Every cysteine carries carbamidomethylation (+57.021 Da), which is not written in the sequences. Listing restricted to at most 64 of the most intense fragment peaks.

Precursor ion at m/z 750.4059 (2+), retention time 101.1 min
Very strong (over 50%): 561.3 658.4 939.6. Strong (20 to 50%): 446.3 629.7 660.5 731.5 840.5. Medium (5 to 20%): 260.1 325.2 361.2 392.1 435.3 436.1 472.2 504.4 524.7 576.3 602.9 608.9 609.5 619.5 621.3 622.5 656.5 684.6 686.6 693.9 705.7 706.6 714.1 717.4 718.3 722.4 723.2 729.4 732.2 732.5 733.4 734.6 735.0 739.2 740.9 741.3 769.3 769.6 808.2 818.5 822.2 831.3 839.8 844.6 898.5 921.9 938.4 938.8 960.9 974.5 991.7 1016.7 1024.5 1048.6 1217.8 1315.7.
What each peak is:
- 446.3: y4
- 561.3: y5
- 656.5: b6
- 658.4: y12++
- 660.5: y6
- 693.9: y13++
- 731.5: y7
- 741.3: precursor-H2O++
- 769.6: b7
- 840.5: b8
- 844.6: y8
- 939.6: b9
- 991.7: y9
- 1315.7: y12
Proposed peptide: (+42.01)-AAPVQFIAVDPTTK
Match probability: 99%
Calculated mass: 1498.8031 Da
Source protein: GB1/RHD3-type G domain-containing protein (AB1Y20_018154, A0AB34JQP7)
Observed mass: 1498.797 Da
Residues whose order the peaks leave open: P3-Q5, P11-K14

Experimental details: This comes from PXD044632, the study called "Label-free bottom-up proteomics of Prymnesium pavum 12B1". The sample derives from Prymnesium parvum. Sample details: strain: 12B1; material: lyophilized cell pellet; extract: tryptic peptides (urea/SDS lysate). enzyme=trypsin. Instrument and fragmentation method: Orbitrap Fusion, CID. Fragment m/z values are accurate only to about 0.5.